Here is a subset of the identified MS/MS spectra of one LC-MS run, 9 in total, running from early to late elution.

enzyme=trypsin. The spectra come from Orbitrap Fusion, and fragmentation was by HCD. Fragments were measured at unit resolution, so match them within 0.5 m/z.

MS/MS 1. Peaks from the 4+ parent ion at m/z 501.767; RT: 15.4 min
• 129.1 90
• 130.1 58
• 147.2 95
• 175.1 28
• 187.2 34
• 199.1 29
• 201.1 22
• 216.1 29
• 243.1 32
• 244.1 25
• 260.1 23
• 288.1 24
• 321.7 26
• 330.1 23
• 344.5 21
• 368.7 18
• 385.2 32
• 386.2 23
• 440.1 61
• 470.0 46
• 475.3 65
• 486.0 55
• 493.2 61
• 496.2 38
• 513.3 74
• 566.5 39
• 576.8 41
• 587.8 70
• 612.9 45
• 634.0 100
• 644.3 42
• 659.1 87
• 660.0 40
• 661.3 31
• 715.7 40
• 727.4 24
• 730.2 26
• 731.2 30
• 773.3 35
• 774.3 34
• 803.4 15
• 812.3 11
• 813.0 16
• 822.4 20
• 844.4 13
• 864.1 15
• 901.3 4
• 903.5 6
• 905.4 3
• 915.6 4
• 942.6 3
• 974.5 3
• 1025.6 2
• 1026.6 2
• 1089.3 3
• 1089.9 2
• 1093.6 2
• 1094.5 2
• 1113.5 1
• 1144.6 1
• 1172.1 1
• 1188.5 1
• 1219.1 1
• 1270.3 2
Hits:
* NEHGLHARPGTM(+15.99)LVNTIK (98%)
Theoretical neutral mass: 2003.0371 Da
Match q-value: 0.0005
Measured neutral mass: 2003.039 Da
Fragment assignments:
ion	m/z
y1 +K	147.2
y2 +I	260.1
y4 +NT	475.3
y5²⁺ +V	288.1
y13²⁺	727.4
y15²⁺ +GL	812.3
y16³⁺ +H	587.8
b8	915.6
b13²⁺	715.7
b15²⁺ +VN	822.4
y1-H2O	129.1
y9-H2O	974.5
y15-H2O²⁺	803.4
b16-H2O²⁺	864.1
a2	216.1
y6²⁺ or b6²⁺	344.5
y12²⁺ or b12²⁺	659.1

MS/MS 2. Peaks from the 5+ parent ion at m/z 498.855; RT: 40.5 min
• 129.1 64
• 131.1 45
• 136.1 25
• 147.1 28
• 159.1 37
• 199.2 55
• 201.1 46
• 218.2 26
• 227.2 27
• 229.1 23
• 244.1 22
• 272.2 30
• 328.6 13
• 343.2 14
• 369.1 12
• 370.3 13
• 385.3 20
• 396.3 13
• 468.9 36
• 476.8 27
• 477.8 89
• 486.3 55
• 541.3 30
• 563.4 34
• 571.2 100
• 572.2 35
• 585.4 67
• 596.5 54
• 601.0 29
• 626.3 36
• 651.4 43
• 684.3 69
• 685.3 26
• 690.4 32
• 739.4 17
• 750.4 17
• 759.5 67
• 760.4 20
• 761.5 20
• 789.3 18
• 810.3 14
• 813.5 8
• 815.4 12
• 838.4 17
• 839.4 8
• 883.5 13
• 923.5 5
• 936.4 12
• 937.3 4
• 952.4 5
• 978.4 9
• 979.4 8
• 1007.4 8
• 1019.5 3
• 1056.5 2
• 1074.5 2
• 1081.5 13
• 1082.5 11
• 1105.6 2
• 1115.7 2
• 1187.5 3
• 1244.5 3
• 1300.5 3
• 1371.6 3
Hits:
* WRVEIMSASEGEHGGYKEIIAK (99%)
Theoretical neutral mass: 2489.2373 Da
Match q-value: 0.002
Measured neutral mass: 2489.239 Da
Fragment assignments:
ion	m/z
y1 +K	147.1
y2 +A	218.2
y9	978.4
y10 +H	1115.7
y11 +E	1244.5
y12²⁺ +G	651.4
y13³⁺ +E	477.8
y14²⁺ +S	759.5
y16²⁺ +SA	838.4
y20²⁺	1074.5
b2 +WR	343.2
b4 +VE	571.2
b5 +I	684.3
b6 +M	815.4
y1-H2O	129.1
y14-H2O²⁺	750.4
immonium Y	136.1
immonium W	159.1
b4 M+1	572.2
b5 M+1	685.3

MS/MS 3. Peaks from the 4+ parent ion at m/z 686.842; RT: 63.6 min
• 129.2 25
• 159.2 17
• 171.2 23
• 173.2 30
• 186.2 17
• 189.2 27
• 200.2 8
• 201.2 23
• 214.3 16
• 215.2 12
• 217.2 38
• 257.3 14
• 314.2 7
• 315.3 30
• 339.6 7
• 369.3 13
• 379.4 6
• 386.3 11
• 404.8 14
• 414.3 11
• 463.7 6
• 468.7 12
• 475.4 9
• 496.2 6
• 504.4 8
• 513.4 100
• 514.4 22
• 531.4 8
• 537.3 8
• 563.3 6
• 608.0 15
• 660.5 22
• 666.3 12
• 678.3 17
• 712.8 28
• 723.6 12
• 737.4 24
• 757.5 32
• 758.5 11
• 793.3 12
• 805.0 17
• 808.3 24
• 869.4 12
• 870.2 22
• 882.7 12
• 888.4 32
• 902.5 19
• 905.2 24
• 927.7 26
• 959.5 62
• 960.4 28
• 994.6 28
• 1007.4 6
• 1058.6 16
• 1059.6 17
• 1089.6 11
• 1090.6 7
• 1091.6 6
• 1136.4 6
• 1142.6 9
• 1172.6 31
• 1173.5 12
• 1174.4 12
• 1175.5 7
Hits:
* GHQDVEAAQAEYVEKFANPFPAAVR (99%)
Theoretical neutral mass: 2743.3354 Da
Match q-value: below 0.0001
Measured neutral mass: 2743.339 Da
Fragment assignments:
ion	m/z
y3²⁺ +AVR	173.2
y5 +PA	513.4
y6 +F	660.5
y7 +P	757.5
y7²⁺	379.4
y10 +FAN	1089.6
y13²⁺ +VEK	723.6
y14²⁺ +Y	805.0
y15²⁺ +E	869.4
y16²⁺ +A	905.2
b5	537.3
b6 +E	666.3
b7 +A	737.4
b7²⁺	369.3
b8²⁺ +A	404.8
b9²⁺ +Q	468.7
b10 +A	1007.4
b10²⁺	504.4
b11 +E	1136.4
b18²⁺	994.6
b8 or y22³⁺	808.3
y5 M+1	514.4
y7 M+1	758.5
y10 M+1	1090.6

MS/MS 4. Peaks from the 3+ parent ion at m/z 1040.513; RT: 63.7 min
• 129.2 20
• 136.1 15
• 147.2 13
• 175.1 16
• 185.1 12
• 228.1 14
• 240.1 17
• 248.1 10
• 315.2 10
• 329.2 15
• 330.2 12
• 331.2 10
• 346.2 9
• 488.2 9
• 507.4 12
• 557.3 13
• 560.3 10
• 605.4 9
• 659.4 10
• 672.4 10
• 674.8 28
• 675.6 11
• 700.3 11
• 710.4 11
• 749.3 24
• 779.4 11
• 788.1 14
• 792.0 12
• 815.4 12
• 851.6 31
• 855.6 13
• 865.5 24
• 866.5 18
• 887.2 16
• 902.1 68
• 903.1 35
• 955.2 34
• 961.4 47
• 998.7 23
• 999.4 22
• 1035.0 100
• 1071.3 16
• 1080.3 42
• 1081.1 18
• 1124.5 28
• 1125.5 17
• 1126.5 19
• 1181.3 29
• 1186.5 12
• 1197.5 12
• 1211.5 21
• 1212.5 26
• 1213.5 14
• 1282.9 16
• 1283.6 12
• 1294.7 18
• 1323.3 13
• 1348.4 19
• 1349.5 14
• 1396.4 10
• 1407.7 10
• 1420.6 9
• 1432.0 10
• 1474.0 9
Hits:
* EKALDALRQVGLENYAHSYPDELSGGMR (99%)
Theoretical neutral mass: 3118.5142 Da
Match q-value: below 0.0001
Measured neutral mass: 3118.517 Da
Fragment assignments:
ion	m/z
y1 +R	175.1
y7	749.3
y9 +PD	961.4
y10 +Y	1124.5
y11 +S	1211.5
y12 +H	1348.4
y12²⁺	674.8
y13²⁺ +A	710.4
y14²⁺ +Y	792.0
y25²⁺	1396.4
y26²⁺ +A	1432.0
b3 +EKA	329.2
b5 +LD	557.3
b12	1294.7
b17²⁺	955.2
b19²⁺ +SY	1080.3
b21²⁺ +PD	1186.5
b26²⁺	1407.7
b2-H2O	240.1
b18²⁺ or y18²⁺	998.7
immonium Y	136.1
y10 M+1	1125.5
y12 M+1	1349.5

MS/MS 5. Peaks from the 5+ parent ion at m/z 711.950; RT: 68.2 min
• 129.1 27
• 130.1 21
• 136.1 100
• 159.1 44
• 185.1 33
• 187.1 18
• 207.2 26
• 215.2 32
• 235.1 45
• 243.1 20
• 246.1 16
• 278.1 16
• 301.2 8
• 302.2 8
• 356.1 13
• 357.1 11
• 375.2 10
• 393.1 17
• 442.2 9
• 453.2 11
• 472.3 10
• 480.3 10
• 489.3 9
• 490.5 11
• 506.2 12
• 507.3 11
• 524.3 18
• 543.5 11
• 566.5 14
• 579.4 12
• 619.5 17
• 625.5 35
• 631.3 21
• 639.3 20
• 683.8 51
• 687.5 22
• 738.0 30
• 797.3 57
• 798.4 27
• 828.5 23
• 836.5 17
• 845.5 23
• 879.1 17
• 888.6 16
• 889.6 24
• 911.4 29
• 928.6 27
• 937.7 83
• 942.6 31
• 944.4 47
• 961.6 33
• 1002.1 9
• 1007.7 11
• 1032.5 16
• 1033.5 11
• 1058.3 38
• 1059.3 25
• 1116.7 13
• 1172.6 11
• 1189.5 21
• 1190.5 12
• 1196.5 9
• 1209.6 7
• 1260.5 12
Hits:
* EILYNDIYNWDNEPSTNTLEVHIHNLRDK (99%)
Theoretical neutral mass: 3554.7066 Da
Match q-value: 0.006
Measured neutral mass: 3554.714 Da
Fragment assignments:
ion	m/z
y8	1032.5
y9²⁺ +V	566.5
y10 +E	1260.5
y11²⁺ +L	687.5
y12²⁺ +T	738.0
y14²⁺ +TN	845.5
y16²⁺ +PS	937.7
y16³⁺	625.5
y17²⁺ +E	1002.1
y19²⁺ +DN	1116.7
y20²⁺ +W	1209.6
b2 +EI	243.1
b3 +L	356.1
y1-H2O	129.1
y16-H2O²⁺	928.6
a2	215.2
immonium Y	136.1
immonium W	159.1
y8 M+1	1033.5

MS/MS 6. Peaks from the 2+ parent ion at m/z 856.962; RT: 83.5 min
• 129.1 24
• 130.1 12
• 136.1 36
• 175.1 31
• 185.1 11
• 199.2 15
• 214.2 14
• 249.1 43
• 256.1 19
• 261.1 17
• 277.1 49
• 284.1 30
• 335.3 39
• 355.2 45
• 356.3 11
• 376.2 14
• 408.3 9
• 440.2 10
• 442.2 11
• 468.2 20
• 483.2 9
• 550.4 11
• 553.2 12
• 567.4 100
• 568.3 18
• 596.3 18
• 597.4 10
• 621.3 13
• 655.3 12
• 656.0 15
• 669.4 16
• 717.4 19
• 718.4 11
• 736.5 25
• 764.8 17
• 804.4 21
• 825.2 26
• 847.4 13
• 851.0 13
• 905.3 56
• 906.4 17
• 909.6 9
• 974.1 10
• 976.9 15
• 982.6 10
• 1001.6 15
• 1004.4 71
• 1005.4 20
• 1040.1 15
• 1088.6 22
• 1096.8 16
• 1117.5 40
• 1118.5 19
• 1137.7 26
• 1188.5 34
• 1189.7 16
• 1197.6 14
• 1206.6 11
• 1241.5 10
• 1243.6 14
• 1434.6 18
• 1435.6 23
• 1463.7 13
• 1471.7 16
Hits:
* AGIPWAIVTSGSMPVAR (99%)
Theoretical neutral mass: 1711.9080 Da
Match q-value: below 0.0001
Measured neutral mass: 1711.909 Da
Fragment assignments:
ion	m/z
y1 +R	175.1
y4 +PVA	442.2
y7 +GSM	717.4
y8 +S	804.4
y9 +T	905.3
y10 +V	1004.4
y11 +I	1117.5
y12 +A	1188.5
y14 +PW	1471.7
y14²⁺	736.5
b2 +AG	129.1
b6	596.3
b9 +IVT	909.6
a3	214.2
y7 M+1	718.4
y9 M+1	906.4
y10 M+1	1005.4
y11 M+1	1118.5
y12 M+1	1189.7

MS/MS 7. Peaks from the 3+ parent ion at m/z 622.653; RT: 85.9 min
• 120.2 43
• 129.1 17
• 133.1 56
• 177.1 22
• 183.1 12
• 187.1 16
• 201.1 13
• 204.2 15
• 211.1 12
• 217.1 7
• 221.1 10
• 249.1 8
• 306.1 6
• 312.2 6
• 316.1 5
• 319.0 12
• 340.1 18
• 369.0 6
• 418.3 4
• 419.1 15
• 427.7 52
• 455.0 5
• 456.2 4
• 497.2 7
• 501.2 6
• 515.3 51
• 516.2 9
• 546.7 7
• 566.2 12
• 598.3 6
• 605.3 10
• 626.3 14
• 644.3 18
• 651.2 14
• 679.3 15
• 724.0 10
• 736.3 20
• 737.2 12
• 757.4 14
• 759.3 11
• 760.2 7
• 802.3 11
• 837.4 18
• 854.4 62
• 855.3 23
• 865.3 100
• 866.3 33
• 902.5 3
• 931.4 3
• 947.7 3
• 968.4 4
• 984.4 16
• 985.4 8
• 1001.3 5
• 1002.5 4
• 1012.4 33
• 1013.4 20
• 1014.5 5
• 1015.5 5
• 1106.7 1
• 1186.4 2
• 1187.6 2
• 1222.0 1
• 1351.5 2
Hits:
* STETM(+15.99)IGEMINLGLKGR (90%)
Theoretical neutral mass: 1864.9387 Da
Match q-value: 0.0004
Measured neutral mass: 1864.937 Da
Fragment assignments:
ion	m/z
y7	757.4
y9²⁺ +MI	501.2
y11 +GE	1187.6
b4	419.1
b5 +M(+15.99)	566.2
b6 +I	679.3
b6²⁺	340.1
b7 +G	736.3
b8 +E	865.3
y6-NH3	626.3
a6 or y12²⁺	651.2
b16-H2O²⁺ or a8	837.4
b8 M+1	866.3

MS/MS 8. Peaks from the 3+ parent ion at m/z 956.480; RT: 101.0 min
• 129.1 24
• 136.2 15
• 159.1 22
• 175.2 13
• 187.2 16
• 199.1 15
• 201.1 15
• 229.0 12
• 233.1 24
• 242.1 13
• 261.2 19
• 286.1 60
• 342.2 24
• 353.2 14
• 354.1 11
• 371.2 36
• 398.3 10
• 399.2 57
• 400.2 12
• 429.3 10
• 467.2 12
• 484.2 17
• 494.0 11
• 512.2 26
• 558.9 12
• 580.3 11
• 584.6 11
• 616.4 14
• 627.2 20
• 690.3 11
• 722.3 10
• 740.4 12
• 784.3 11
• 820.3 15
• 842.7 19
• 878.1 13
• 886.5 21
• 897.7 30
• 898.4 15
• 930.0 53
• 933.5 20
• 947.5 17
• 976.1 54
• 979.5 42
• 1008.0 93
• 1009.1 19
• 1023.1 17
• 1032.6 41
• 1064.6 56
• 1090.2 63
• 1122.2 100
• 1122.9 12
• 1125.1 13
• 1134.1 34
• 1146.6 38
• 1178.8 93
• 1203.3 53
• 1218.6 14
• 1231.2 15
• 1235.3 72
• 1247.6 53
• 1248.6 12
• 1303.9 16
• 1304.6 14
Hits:
* IDGILLDLGVSSPQLDDAERGFSFM(+15.99)R (99%)
Theoretical neutral mass: 2866.4171 Da
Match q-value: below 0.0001
Measured neutral mass: 2866.418 Da
Fragment assignments:
ion	m/z
y1 +R	175.2
y9²⁺	558.9
y10²⁺ +D	616.4
y14²⁺	842.7
y15²⁺ +S	886.5
y16²⁺ +S	930.0
y17²⁺ +V	979.5
y18²⁺ +G	1008.0
y19²⁺ +L	1064.6
y20²⁺ +D	1122.2
y21²⁺ +L	1178.8
y22²⁺ +L	1235.3
b2 +ID	229.0
b3 +G	286.1
b4 +I	399.2
b5 +L	512.2
b7 +LD	740.4
b7-H2O	722.3
a2	201.1
a5	484.2
b4 M+1	400.2

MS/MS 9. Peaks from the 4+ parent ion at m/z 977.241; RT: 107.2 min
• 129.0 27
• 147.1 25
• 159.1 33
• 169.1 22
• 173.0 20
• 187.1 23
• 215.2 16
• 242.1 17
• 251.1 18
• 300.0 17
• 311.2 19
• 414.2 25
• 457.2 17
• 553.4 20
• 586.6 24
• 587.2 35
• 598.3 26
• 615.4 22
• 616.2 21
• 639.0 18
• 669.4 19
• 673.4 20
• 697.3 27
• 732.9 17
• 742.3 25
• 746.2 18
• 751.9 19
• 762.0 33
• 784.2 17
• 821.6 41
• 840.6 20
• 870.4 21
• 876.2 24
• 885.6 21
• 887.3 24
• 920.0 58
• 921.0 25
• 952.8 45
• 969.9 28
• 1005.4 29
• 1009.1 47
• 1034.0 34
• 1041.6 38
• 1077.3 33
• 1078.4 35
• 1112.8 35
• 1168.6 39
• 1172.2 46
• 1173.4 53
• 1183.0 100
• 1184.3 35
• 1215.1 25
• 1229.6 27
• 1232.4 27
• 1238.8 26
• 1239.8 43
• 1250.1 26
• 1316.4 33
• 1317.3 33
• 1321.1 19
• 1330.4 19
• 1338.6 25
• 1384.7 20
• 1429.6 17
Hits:
* LHYALVDEVDSILIDEARTPLIISGPAEDSSEM(+15.99)YK (90%)
Theoretical neutral mass: 3904.9292 Da
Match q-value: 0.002
Measured neutral mass: 3904.935 Da
Fragment assignments:
ion	m/z
y1 +K	147.1
y3 +M(+15.99)Y	457.2
y5 +SE	673.4
y10	1172.2
y11 +G	1229.6
y11²⁺	615.4
y12 +S	1316.4
y13 +I	1429.6
b2 +LH	251.1
b3 +Y	414.2
b5 +AL	598.3
b6 +V	697.3
b19²⁺	1077.3
b21²⁺ +PL	1183.0
y1-H2O	129.0
b24-H2O²⁺	1330.4
a6 or b12-H2O²⁺	669.4
y12 M+1	1317.3